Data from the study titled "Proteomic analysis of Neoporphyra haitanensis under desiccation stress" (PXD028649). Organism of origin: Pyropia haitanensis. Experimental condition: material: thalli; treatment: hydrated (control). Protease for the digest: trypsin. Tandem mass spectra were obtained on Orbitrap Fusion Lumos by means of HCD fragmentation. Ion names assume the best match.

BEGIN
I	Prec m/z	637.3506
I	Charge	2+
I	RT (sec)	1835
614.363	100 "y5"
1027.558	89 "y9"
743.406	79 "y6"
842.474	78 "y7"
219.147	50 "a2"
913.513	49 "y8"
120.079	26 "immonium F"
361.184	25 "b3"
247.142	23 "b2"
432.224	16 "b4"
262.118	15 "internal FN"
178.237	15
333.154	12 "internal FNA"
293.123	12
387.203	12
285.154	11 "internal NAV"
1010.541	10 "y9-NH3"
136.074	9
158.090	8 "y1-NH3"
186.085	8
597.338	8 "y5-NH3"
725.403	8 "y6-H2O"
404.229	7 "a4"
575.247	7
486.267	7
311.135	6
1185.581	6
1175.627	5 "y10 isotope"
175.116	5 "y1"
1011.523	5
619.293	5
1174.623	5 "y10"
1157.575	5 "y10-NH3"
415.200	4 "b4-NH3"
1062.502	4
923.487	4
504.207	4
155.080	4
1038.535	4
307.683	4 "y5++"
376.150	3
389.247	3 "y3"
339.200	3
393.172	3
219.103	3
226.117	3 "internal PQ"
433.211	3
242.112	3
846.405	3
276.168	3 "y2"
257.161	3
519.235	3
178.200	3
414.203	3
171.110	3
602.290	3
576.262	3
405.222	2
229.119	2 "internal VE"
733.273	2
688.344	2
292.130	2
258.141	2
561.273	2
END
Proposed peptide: VFNAVEPQLTR (0.99)
PTMs: none
Formula: C57H92N16O17
Monoisotopic mass: 1272.6826 Da
Precursor mass error: +3.1 ppm
Intensity explained: 80%
Backbone bonds with an ion: 9 of 10
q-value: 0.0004
Neutral mass: 1272.687 Da
Residues whose order the peaks leave open: P7-Q8